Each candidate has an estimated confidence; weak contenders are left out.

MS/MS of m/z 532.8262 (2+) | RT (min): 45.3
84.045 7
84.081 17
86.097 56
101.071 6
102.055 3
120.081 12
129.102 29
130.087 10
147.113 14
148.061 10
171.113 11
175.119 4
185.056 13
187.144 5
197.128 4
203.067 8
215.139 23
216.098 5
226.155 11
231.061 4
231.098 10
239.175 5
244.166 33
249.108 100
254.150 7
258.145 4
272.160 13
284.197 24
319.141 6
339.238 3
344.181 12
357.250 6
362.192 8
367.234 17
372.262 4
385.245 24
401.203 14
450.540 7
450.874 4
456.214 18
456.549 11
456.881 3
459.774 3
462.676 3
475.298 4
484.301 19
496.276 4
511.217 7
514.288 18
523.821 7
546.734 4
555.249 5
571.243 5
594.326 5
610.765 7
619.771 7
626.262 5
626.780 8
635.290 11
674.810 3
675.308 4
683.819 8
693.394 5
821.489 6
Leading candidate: PPGTQLVKPK
Match probability: 0.99
Mods: none; Error: -1.1 ppm; Bonds covered: 5 of 9; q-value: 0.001; Taxon: Mus musculus; Order not fixed by the main ion series: P2-L6
Explained peaks:
84.045 7 immonium Q-NH3
84.081 17 immonium K-NH3
86.097 56 immonium L/I
101.071 6 immonium Q
102.055 3 ?
120.081 12 ?
129.102 29 y1-H2O
130.087 10 y1-NH3
147.113 14 y1
148.061 10 ?
171.113 11 ?
175.119 4 ?
185.056 13 ?
187.144 5 ?
197.128 4 ?
203.067 8 ?
215.139 23 ?
216.098 5 ?
226.155 11 y2-H2O
231.061 4 ?
231.098 10 ?
239.175 5 ?
244.166 33 y2
249.108 100 ?
254.150 7 ?
258.145 4 ?
272.160 13 ?
284.197 24 y5-NH3²⁺
319.141 6 ?
339.238 3 ?
344.181 12 ?
357.250 6 ?
362.192 8 ?
367.234 17 ?
372.262 4 y3
385.245 24 ?
401.203 14 ?
450.540 7 ?
450.874 4 ?
456.214 18 ?
456.549 11 ?
456.881 3 ?
459.774 3 b9²⁺
462.676 3 ?
475.298 4 y9-H2O²⁺
484.301 19 y9²⁺
496.276 4 ?
511.217 7 ?
514.288 18 ?
523.821 7 prec-H2O²⁺
546.734 4 ?
555.249 5 ?
571.243 5 ?
594.326 5 b6
610.765 7 ?
619.771 7 ?
626.262 5 ?
626.780 8 ?
635.290 11 ?
674.810 3 ?
675.308 4 ?
683.819 8 ?
693.394 5 b7
821.489 6 b8

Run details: The sample material stems from Mus musculus. Proteolysis was carried out with trypsin. Tandem mass spectra were obtained on Q Exactive HF-X by means of HCD fragmentation.